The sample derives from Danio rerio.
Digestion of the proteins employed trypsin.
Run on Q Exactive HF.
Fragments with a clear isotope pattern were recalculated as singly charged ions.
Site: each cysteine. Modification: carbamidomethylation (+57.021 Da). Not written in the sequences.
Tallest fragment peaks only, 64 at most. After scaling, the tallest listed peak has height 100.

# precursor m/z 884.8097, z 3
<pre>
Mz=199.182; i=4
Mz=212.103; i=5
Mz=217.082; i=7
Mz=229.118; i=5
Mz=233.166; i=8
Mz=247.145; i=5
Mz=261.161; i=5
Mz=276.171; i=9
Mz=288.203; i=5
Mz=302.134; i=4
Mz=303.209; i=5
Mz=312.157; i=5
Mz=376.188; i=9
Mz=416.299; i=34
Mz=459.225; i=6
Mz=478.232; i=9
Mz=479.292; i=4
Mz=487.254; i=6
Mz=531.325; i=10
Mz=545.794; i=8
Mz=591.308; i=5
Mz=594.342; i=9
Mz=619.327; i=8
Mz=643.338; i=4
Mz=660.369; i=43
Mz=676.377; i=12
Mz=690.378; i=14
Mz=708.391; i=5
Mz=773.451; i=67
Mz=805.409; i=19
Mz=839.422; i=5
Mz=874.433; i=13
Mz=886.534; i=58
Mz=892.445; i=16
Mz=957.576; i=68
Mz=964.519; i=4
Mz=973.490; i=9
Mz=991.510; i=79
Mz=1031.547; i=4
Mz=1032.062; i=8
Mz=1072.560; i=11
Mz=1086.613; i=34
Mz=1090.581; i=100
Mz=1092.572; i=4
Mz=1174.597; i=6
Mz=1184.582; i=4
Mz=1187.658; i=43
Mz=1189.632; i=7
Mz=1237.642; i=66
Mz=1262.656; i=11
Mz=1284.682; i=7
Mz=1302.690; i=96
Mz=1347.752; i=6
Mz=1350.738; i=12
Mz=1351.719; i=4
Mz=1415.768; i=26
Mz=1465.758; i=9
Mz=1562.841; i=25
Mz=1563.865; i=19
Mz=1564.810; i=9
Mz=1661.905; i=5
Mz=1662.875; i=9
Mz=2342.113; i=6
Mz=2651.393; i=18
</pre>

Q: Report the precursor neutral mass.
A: 2651.407 Da = 3 × (m/z − 1.00728).

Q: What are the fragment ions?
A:
- y2, 303.209
- y3, 416.299
- y4, 531.325
- y5, 660.369
- y6, 773.451
- y7, 886.534
- y8, 957.576
- y8++, 479.292
- y9, 1086.613
- y10, 1187.658
- y10++, 594.342
- y11, 1302.690
- y12, 1415.768
- y12++, 708.391
- y13, 1562.841
- y14, 1661.905
- y18++, 1031.547
- y22++, 1262.656
- b2, 276.171
- b4, 478.232
- b5, 591.308
- b6, 690.378
- b7, 805.409
- b8, 892.445
- b9, 991.510
- b10, 1090.581
- b10++, 545.794
- b11, 1237.642
- b11++, 619.327
- b12, 1350.738
- b13, 1465.758
- y5-NH3, 643.338
- y11-H2O, 1284.682
- b8-H2O, 874.433
- b9-H2O, 973.490
- b9-H2O++, 487.254
- b10-H2O, 1072.560
- b15-H2O++, 839.422
- int DT, 217.082
- int DI, 229.118
- int FI-CO, 233.166
- int VF, 247.145
- int FI, 261.161
- int VDS, 302.134
- int FID, 376.188

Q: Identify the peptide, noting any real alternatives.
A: KFSDIVDSVVFIDTEALIEDLRK
Probability correct: 99%